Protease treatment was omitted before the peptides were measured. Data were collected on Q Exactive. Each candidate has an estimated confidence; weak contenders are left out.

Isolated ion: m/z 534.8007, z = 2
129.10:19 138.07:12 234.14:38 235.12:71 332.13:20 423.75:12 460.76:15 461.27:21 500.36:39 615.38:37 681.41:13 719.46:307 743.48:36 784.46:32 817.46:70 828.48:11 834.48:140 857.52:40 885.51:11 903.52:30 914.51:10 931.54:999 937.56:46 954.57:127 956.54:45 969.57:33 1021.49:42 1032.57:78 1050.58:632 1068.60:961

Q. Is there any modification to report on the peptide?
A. Nope.

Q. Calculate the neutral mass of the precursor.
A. 1067.587 Da, which is the difference m/z − 1.00728 multiplied by 2.

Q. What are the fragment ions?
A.
* 719.46 = y6
* 834.48 = y7
* 931.54 = y8
* 235.12 = b2
* 423.75 = b7^2+
* 903.52 = b8
* 817.46 = y7-NH3
* 914.51 = y8-NH3
* 332.13 = b3-H2O
* 828.48 = b7-H2O
* 885.51 = b8-H2O
* 1068.60 = p

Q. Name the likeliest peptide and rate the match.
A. HPDVRKIGF
Est. probability: 0.99

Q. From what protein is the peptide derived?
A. Cytosolic 10-formyltetrahydrofolate dehydrogenase (ALDH1L1, O75891), residues 640 to 648.

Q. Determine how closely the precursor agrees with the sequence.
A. Theoretical m/z 534.8011; mass error -0.7 ppm.